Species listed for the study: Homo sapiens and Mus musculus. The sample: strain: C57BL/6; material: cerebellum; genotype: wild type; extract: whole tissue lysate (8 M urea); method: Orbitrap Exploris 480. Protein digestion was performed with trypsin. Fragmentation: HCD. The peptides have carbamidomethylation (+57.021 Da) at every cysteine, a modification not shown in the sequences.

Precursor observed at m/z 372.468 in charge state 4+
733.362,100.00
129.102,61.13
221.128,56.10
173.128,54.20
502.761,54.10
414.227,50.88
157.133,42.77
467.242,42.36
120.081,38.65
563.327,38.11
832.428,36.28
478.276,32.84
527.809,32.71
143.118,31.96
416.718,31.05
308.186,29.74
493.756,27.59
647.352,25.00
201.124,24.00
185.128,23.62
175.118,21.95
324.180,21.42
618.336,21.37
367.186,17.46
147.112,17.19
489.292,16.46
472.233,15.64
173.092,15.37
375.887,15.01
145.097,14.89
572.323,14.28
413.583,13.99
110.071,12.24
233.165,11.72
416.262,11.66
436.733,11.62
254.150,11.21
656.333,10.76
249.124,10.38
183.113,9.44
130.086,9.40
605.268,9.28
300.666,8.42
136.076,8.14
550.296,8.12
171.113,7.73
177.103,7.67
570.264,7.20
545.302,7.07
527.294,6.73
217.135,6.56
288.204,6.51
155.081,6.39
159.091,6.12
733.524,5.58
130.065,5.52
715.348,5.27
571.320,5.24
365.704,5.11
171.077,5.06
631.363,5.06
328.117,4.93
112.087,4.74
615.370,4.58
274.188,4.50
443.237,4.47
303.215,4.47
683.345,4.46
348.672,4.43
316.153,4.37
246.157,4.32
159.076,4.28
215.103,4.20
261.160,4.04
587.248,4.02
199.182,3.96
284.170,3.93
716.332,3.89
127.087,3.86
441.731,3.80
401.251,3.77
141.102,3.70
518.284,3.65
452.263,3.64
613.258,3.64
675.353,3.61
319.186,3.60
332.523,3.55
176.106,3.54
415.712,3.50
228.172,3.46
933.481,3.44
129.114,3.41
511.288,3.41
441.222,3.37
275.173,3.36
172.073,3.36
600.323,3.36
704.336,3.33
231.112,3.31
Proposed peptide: TFLAVKPDGVQRR
P(correct): 0.99
PTMs: none
Formula: C66H111N21O18
Monoisotopic mass: 1485.8416 Da
Cleavages seen: 8 of 12
Order taken from the database: T1-F2, G9-R12
Identified fragments: {"112.09": "imm. R-17", "120.08": "imm. F", "129.11": "imm. R", "175.12": "y1", "221.13": "a2", "231.11": "b2-18", "249.12": "b2", "308.19": "y5^2", "319.19": "y8^3", "365.70": "y6^2", "375.89": "y10^3", "413.58": "y11^3", "414.23": "y7^2", "478.28": "y8^2", "527.81": "y9^2", "563.33": "y10^2", "615.37": "y5"}
Probably mixed in: LATVDEWRK (3+), giving y1 147.11, b2 185.13, y2 303.22, y3 489.29, y4 618.34, y5 733.36, y6 832.43, y7 933.48